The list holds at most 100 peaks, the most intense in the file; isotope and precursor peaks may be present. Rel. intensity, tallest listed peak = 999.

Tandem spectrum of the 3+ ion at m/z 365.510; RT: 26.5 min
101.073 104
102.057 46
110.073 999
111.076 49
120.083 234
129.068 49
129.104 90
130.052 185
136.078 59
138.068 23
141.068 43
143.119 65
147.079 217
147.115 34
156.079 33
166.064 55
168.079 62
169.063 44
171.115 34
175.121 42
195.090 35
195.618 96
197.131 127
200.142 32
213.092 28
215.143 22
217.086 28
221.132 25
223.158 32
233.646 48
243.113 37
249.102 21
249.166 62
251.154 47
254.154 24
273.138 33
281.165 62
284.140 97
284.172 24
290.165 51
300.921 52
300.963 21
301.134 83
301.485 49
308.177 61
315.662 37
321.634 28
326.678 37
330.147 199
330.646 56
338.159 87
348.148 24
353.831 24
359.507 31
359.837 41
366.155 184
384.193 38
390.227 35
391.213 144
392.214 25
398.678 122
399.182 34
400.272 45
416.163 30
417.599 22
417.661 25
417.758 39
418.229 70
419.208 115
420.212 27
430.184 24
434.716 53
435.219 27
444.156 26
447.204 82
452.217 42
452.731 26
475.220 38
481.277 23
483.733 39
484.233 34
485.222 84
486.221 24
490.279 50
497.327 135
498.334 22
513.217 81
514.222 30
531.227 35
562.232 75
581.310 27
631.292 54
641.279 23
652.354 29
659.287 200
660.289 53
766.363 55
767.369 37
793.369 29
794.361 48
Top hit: QGIHPDYHQ [99%]
Intensity explained: 58%; Source protein: Large ribosomal subunit protein bL31B (rpmE2, A0AAW9JW86); Location: 3-11; Organism: Carnobacterium maltaromaticum; Peptide ends: one end was not made by the enzyme
Ions assigned: 101.073 is a1, 110.073 is immonium H, 111.076 is immonium H M+1, 129.068 is y1-H2O, 130.052 is y1-NH3, 136.078 is immonium Y, 143.119 is int GI-CO, 147.079 is y1, 168.079 is b2-H2O, 169.063 is b2-NH3, 171.115 is int GI, 213.092 is int PD, 223.158 is int IH-CO, 251.154 is int IH, 273.138 is int YH-CO, 281.165 is b3-H2O, 284.140 is y2, 301.134 is int YH, 308.177 is int GIH, 315.662 is b6-H2O²⁺, 321.634 is y5-NH3²⁺, 330.147 is y5²⁺, 330.646 is y5²⁺ M+1, 359.507 is p-H2O³⁺, 359.837 is p-NH3³⁺, 398.678 is y6²⁺, 399.182 is y6²⁺ M+1, 416.163 is int DYH, 418.229 is b4-H2O, 419.208 is b4-NH3, 420.212 is b4-NH3 M+1, 447.204 is y3, 475.220 is y8-NH3²⁺, 483.733 is y8²⁺, 484.233 is y8²⁺ M+1, 513.217 is int HPDY, 514.222 is int HPDY M+1, 562.232 is y4, 631.292 is b6-NH3, 641.279 is y5-H2O, 659.287 is y5, 660.289 is y5 M+1, 793.369 is b7-H2O, 794.361 is b7-NH3

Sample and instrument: The sample: material: bacterial cells; medium: meat simulation medium; time: exponential growth phase. The peptides come from proteins digested with trypsin. Measured on Q Exactive HF-X (HCD).